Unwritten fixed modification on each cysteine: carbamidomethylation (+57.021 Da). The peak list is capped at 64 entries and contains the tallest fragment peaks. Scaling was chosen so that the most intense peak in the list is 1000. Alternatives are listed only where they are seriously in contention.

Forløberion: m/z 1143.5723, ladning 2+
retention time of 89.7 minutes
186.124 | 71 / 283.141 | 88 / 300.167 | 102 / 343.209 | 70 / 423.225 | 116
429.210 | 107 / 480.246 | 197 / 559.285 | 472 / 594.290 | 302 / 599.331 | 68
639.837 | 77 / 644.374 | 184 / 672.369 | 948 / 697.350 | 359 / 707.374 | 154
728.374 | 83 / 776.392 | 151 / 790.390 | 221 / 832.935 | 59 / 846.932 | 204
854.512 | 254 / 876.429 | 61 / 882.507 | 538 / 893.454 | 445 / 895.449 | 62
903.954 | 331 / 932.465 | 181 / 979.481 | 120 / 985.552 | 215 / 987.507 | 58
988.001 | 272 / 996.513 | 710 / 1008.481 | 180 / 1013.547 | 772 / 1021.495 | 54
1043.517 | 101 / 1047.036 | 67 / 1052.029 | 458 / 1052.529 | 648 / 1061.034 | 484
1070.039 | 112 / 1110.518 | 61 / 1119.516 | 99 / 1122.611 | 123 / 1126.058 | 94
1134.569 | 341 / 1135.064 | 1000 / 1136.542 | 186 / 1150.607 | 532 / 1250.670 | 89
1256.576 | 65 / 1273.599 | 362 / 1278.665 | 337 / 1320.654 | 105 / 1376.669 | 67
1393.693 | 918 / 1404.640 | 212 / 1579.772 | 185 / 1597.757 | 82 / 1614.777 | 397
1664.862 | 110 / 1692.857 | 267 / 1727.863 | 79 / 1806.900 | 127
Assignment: RSVSELPIMHQDWLNGKEF
ID confidence: 0.99
Modified residues: none
Precursor error: +1.6 ppm
Bond coverage: 14 of 18
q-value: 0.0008
Observed mass: 2285.130 Da
Order not fixed by the main ion series: R1-V3, S4-E5, P7-I8
Annotation:
186.124 | 71 int(GK) / 283.141 | 88 ? / 300.167 | 102 int(NGK) / 343.209 | 70 b3 / 423.225 | 116 y3
429.210 | 107 int(NGKE) / 480.246 | 197 y4 / 559.285 | 472 b5 / 594.290 | 302 y5 / 599.331 | 68 ?
639.837 | 77 b11++ / 644.374 | 184 a6 / 672.369 | 948 b6 / 697.350 | 359 b12++ / 707.374 | 154 y6
728.374 | 83 ? / 776.392 | 151 ? / 790.390 | 221 b13++ / 832.935 | 59 ? / 846.932 | 204 b14++
854.512 | 254 a8 / 876.429 | 61 y7-NH3 / 882.507 | 538 b8 / 893.454 | 445 y7 / 895.449 | 62 ?
903.954 | 331 b15++ / 932.465 | 181 b16++ / 979.481 | 120 ? / 985.552 | 215 a9 / 987.507 | 58 b17-H2O++
988.001 | 272 b17-NH3++ / 996.513 | 710 b17++ / 1008.481 | 180 y8 / 1013.547 | 772 b9 / 1021.495 | 54 ?
1043.517 | 101 ? / 1047.036 | 67 ? / 1052.029 | 458 b18-H2O++ / 1052.529 | 648 b18-NH3++ / 1061.034 | 484 b18++
1070.039 | 112 ? / 1110.518 | 61 ? / 1119.516 | 99 y9-NH3 / 1122.611 | 123 a10 / 1126.058 | 94 ?
1134.569 | 341 parent-H2O++ / 1135.064 | 1000 parent-NH3++ / 1136.542 | 186 y9 / 1150.607 | 532 b10 / 1250.670 | 89 a11
1256.576 | 65 y10-NH3 / 1273.599 | 362 y10 / 1278.665 | 337 b11 / 1320.654 | 105 ? / 1376.669 | 67 b12-NH3
1393.693 | 918 b12 / 1404.640 | 212 y11 / 1579.772 | 185 b13 / 1597.757 | 82 y13-NH3 / 1614.777 | 397 y13
1664.862 | 110 a14 / 1692.857 | 267 b14 / 1727.863 | 79 y14 / 1806.900 | 127 b15

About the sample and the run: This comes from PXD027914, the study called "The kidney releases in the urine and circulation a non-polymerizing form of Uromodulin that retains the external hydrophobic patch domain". Source organism: Homo sapiens. Recorded for this sample: method: Orbitrap Fusion Lumos, chymotrypsin digest, EThcD. The sample was digested using chymotrypsin. The experiment used HCD for fragmentation.